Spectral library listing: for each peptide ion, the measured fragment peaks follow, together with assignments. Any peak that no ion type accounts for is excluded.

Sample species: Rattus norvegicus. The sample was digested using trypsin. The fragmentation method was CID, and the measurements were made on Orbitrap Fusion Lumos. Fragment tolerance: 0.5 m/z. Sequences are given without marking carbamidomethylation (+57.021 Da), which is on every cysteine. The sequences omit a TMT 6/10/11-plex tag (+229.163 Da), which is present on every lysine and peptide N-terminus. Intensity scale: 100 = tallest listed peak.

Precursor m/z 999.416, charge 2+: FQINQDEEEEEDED
377.20 / 9 [b1]
378.14 / 11 [y3]
489.22 / 5 [y4-18]
505.26 / 18 [b2]
507.12 / 15 [y4]
590.33 / 5 [a3]
618.39 / 100 [b3]
636.19 / 16 [y5]
732.46 / 33 [b4]
765.27 / 24 [y6]
860.46 / 43 [b5]
876.25 / 10 [y7-18]
894.25 / 32 [y7]
958.40 / 5 [b6-17]
975.51 / 23 [b6]
1005.32 / 10 [y8-18]
1023.36 / 8 [y8]
1104.56 / 79 [b7]
1105.51 / 10 [b7 M+1]
1138.37 / 19 [y9]
1233.63 / 80 [b8]
1234.55 / 8 [b8 M+1]
1266.43 / 13 [y10]
1362.66 / 95 [b9]
1363.66 / 9 [b9 M+1]
1380.49 / 45 [y11]
1491.74 / 81 [b10]
1492.70 / 6 [b10 M+1]
1493.52 / 8 [y12]
1620.72 / 61 [b11]
1621.58 / 12 [y13]
1735.76 / 16 [b12]
Estimated probability: 99%